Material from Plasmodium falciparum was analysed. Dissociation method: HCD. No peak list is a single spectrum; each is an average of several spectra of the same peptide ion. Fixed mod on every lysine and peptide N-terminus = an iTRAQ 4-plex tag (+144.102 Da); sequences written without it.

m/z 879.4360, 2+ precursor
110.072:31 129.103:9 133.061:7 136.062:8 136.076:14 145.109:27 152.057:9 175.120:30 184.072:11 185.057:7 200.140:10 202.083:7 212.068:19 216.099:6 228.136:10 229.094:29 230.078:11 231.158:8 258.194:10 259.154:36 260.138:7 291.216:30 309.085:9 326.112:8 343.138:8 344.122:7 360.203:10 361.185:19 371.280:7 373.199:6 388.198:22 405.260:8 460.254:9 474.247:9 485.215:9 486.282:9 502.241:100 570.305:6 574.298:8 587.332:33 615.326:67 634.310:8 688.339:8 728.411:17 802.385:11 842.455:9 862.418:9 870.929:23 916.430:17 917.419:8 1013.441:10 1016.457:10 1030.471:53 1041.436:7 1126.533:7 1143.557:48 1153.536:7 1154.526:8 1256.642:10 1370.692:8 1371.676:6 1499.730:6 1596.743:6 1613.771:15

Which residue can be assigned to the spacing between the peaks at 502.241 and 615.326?
The difference is 113.085, which corresponds to leucine or isoleucine (L/I), residue mass 113.084.

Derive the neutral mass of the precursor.
Computed: 1756.857 Da. Method: (m/z − 1.00728) × 2.

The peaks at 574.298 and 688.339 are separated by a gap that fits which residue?
The residue matching the gap of 114.041 is asparagine (N), residue mass 114.043.

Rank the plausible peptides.
NENIINNNNNVGER
Confidence: confident
Other contenders: n/a

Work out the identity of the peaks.
- 175.120: y1
- 361.185: y3
- 460.254: y4
- 574.298: y5
- 688.339: y6
- 802.385: y7
- 916.430: y8
- 1030.471: y9
- 1143.557: y10
- 1256.642: y11
- 1370.692: y12
- 1499.730: y13
- 259.154: b1
- 388.198: b2
- 502.241: b3
- 615.326: b4
- 728.411: b5
- 842.455: b6
- 1013.441: y9-17
- 1126.533: y10-17
- 485.215: b3-17
- 231.158: a1
- 360.203: a2
- 474.247: a3
- 587.332: a4
- 870.929: prec-17^2+
- 200.140: NI-28 internal
- 228.136: NI internal
- 229.094: NN internal
- 343.138: NNN internal
- 145.109: whole tag
- 917.419: y8 iso1
- 1371.676: y12 iso1

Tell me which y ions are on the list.
y1, y3, y4, y5, y6, y7, y8, y9, y10, y11, y12 and y13.

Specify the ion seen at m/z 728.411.
The peak at m/z 728.411 is assigned to b5, which represents the first 5 residues (NENII), charge 1+.